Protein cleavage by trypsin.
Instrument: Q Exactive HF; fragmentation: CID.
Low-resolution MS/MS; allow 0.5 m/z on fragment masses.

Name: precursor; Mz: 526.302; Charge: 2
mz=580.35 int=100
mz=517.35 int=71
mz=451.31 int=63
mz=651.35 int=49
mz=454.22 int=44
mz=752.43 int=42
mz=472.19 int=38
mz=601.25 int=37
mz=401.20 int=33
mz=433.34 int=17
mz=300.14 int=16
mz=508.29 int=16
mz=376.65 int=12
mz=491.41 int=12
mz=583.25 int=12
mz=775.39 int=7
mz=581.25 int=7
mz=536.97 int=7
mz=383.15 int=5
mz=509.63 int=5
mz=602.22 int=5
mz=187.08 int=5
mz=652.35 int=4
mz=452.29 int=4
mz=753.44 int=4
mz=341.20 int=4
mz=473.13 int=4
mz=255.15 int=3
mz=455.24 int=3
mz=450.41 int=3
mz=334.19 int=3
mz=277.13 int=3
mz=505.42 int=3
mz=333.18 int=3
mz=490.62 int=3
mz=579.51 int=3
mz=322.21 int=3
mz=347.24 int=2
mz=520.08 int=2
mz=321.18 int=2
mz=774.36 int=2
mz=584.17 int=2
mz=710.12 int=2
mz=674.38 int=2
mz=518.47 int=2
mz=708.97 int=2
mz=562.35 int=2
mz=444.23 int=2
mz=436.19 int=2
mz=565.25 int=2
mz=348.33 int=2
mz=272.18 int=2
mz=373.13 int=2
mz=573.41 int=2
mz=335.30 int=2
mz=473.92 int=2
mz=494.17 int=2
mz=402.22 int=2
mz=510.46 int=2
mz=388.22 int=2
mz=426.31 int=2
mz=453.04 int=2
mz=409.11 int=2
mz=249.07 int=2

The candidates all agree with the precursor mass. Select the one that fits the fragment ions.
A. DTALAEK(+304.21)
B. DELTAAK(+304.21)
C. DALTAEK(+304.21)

Pick C, DALTAEK(+304.21). Matched b and y ions per candidate: 7 for A, 3 for B and 11 for C.

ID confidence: very strong
Assigned peaks: y1 = 451.31, y2 = 580.35, y3 = 651.35, y4 = 752.43, y4^2+ = 376.65, b2 = 187.08, b3 = 300.14, b4 = 401.20, b5 = 472.19, b6 = 601.25, y2-18 = 562.35, b4-18 = 383.15, b5-18 = 454.22, b6-18 = 583.25, a5 = 444.23, y1-18 or y5^2+ = 433.34, parent-18^2+ = 517.35, b4 isotope = 402.22, y1 isotope = 452.29, b5-18 isotope = 455.24, b5 isotope = 473.13, y2 isotope = 581.25, b6-18 isotope = 584.17, b6 isotope = 602.22, y3 isotope = 652.35, y4 isotope = 753.44